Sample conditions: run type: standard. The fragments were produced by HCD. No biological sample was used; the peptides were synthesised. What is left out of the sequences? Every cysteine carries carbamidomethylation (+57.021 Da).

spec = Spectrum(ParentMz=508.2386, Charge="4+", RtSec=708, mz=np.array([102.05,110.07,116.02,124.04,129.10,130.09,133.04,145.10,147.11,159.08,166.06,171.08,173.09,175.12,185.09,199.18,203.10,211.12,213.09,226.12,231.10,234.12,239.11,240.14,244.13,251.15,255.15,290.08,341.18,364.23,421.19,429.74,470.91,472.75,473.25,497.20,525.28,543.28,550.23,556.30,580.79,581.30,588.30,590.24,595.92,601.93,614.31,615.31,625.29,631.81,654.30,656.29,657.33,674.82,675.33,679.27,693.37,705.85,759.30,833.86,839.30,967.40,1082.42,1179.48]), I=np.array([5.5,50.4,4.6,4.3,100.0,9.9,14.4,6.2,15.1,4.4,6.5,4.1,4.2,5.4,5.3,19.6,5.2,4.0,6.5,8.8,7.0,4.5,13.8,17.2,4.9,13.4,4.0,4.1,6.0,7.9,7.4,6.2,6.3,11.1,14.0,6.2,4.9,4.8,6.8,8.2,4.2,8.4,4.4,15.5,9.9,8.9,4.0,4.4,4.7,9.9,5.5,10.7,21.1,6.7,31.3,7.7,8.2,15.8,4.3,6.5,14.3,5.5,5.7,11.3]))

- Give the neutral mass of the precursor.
  Neutral mass = 4 × (m/z − 1.00728) = 2028.925 Da.

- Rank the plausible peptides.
  IIHTEEKPDKCEECNK, 99%

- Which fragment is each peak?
  y1 (147.11), y3 (421.19), y4 (550.23), y5 (679.27), y6 (839.30), y7 (967.40), y8 (1082.42), y9 (1179.48), y9^2+ (590.24), y10^2+ (654.30), y13^2+ (833.86), y14^3+ (601.93), b3 (364.23), y1-H2O (129.10), y1-NH3 (130.09), y2-NH3 (244.13), a2 (199.18), KPD internal (341.18), HTEE internal (497.20), PDKCEE internal (759.30), E immonium (102.05), H immonium (110.07), C(cam) immonium (133.04)

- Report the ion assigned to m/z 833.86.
  The signal at m/z 833.86 is annotated y13^2+: the last 13 residues (TEEKPDKCEECNK), charge 2+.

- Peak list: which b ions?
  b3.